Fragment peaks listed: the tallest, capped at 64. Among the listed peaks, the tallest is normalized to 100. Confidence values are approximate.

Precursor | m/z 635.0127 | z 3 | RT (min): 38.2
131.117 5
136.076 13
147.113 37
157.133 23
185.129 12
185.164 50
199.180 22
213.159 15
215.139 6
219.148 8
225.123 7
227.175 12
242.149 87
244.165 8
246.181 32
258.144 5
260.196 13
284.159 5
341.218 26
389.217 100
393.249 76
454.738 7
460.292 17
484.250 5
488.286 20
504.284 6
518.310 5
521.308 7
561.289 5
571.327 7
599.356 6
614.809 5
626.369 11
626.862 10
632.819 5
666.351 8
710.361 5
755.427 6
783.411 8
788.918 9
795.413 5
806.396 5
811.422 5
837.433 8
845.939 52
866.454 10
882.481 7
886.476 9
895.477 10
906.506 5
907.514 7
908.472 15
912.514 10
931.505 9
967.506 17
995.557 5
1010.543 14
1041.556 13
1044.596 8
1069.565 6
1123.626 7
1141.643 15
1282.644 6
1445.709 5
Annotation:
- y1, 147.113
- y2, 246.181
- y7, 811.422
- y8, 908.472
- y8^2+, 454.738
- y14^2+, 788.918
- y15^2+, 845.939
- y16^2+, 895.477
- b2, 213.159
- b8, 882.481
- b9, 995.557
- y15-17^2+, 837.433
- y16-18^2+, 886.476
- a2, 185.164
- immonium Y, 136.076
Best match: LVNSTRPNLPSATE[+14.0157]YVK
Conf.: medium, 75%

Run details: The sample is from Maribacter sp. MAR_2009_72. Sample conditions: strain: MAR_2009_72 (DSM 29384); material: cells; medium: HaHa_100V with 0.3 g/L casamino acids; treatment: galactose; dose: 2 g/L; time: harvest at OD600 0.25. Enzyme used for proteolysis: trypsin. Spectra were recorded on Q Exactive HF using HCD fragmentation.